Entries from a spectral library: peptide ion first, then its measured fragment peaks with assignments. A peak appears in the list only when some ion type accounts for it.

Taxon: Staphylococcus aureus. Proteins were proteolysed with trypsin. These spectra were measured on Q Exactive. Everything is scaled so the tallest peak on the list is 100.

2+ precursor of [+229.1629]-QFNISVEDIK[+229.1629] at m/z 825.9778
230.170	74	whole tag
262.118	4	internal-FN
330.233	23	a1
358.228	60	b1
376.275	47	y1
477.302	10	a2
489.359	100	y2
505.297	25	b2
591.345	9	a3
604.386	23	y3
619.340	62	b3
704.428	22	a4
715.418	3	y4-H2O
732.423	32	b4
801.445	7	b5-H2O
816.971	10	prec-H2O^2+
817.463	24	prec-NH3^2+
819.455	28	b5
832.497	15	y5
890.529	5	a6
900.513	7	b6-H2O
918.524	14	b6
919.528	48	y6
1032.613	13	y7
1047.566	15	b7
1145.564	6	b8-NH3
1146.656	15	y8
1162.594	61	b8
1275.678	13	b9
1293.722	26	y9
Probability: 99%

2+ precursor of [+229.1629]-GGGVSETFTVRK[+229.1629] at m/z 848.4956
230.170	100	whole tag
287.191	8	b1
376.276	53	y1
401.235	9	b3
472.308	10	a4
500.303	12	b4
587.334	7	b5
716.381	23	b6
839.494	40	prec-H2O^2+
980.613	13	y6
1164.621	10	b10
1196.683	15	y8
1320.714	19	b11
1409.796	7	y11
Probability: 99%

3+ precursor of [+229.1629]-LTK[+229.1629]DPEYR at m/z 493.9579
112.087	4	immonium R-NH3
136.076	14	immonium Y
158.092	8	y1-NH3
175.119	26	y1
199.108	3	internal-PE-CO
227.103	6	internal-PE
230.170	22	whole tag
315.259	4	a1
321.156	10	y2-NH3
338.182	62	y2
343.254	7	b1
390.166	2	internal-PEY
444.302	3	b2
473.292	2	internal-K[+229.1629]D
547.251	7	y4-NH3
564.278	93	y4
574.340	6	internal-TK[+229.1629]D
801.560	5	b3
916.586	100	b4
1013.640	3	b5
1114.687	16	a6
1137.610	3	y7
1142.682	26	b6
Probability: 99%

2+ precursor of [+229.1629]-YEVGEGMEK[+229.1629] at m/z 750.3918
230.170	100	whole tag
365.238	15	a1
376.275	35	y1
393.233	24	b1
494.281	14	a2
505.318	12	y2
522.276	55	b2
593.353	7	a3
621.344	22	b3
636.358	10	y3
678.365	10	b4
693.379	30	y4
779.412	7	a5
807.407	21	b5
822.423	7	y5
864.429	13	b6
879.443	38	y6
967.475	5	a7
978.511	23	y7
995.469	9	b7
1107.554	17	y8
1124.513	13	b8
Probability: 99%